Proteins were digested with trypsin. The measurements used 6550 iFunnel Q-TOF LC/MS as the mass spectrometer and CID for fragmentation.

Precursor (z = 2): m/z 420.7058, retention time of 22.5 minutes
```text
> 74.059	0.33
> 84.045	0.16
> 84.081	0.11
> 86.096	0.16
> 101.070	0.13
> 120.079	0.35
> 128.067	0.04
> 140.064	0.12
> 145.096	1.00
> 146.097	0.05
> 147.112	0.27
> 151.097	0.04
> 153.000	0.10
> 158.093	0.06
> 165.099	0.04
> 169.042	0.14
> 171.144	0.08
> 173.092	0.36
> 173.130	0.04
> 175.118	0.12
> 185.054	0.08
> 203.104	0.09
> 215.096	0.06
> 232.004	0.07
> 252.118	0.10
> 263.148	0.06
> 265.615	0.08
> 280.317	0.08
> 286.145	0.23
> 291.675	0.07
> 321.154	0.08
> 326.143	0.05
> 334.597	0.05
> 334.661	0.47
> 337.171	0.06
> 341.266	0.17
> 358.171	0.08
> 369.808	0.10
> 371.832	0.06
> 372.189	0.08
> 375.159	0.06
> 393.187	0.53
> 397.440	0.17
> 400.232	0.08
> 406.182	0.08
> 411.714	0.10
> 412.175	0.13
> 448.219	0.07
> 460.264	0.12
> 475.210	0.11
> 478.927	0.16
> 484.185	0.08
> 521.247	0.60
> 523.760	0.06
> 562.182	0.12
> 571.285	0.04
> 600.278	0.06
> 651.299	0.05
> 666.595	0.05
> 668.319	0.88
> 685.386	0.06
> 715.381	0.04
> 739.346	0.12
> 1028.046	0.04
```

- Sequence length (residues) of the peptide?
  Residues: 7.

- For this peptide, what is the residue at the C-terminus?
  Arginine, i.e. R.

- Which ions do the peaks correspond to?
  y1 +R at 175.12, y3 +SM at 393.19, y4 +Q at 521.25, y5 +F at 668.32, y5^2 at 334.66, y6 +A at 739.35, b2 +TA at 173.09, b4 +FQ at 448.22, y1-17 at 158.09, y5-17 at 651.30, y5-17^2 at 326.14, a1 at 74.06, a2 at 145.10, imm Q-17 at 84.05, imm Q at 101.07, imm F at 120.08, a2 isotope at 146.10

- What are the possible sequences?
  * TAFQSMR, 98%